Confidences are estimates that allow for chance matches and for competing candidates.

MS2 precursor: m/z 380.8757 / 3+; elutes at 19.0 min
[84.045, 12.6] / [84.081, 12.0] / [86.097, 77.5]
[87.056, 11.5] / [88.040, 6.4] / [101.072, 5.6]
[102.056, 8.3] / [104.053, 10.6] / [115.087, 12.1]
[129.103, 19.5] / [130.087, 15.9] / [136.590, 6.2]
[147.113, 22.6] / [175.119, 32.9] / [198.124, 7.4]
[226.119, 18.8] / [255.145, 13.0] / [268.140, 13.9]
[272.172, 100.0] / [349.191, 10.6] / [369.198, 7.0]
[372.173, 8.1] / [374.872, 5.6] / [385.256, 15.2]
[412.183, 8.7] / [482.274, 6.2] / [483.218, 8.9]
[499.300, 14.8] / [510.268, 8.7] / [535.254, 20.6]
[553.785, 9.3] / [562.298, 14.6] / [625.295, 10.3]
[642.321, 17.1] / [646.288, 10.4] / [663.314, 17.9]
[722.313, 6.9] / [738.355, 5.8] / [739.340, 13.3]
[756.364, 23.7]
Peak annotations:
- y(1) +R, 175.12
- y(2) +P, 272.17
- y(2)++, 136.59
- y(3) +L, 385.26
- y(4) +N, 499.30
- b(5), 642.32
- b(6) +N, 756.36
- y(2)-NH3, 255.15
- y(4)-NH3, 482.27
- b(2)-NH3, 268.14
- b(4)-NH3, 510.27
- b(5)-NH3, 625.30
- b(6)-H2O, 738.36
- b(6)-NH3, 739.34
- a(1), 101.07
- p-H2O+++, 374.87
- immonium E-H2O, 84.05
- immonium L/I, 86.10
- immonium N, 87.06
- immonium D, 88.04
- immonium E, 102.06
Putative peptide: QRLEDNLPR 99%
Modified residues: none | Chemical formula: C47H81N17O16 | Explained intensity: 63% | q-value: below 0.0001 | From protein: Glycine--tRNA ligase beta subunit (glyS, Q7MB99) | Position in protein: 340-348 | Taxon: Photorhabdus laumondii | Precursor neutral mass: 1139.605 Da | Residues whose order the peaks leave open: Q1-D5

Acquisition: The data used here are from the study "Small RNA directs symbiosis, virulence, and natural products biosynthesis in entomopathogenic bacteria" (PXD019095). Derived from Photorhabdus laumondii. Cell pellets lysed in deoxycholate buffer, reduced with TCEP, alkylated with chloroacetamide, trypsin digested, desalted on C18 spin columns; nanoLC C18 30 min gradient on Q Exactive Plus, label-free quantification. The protease used was trypsin.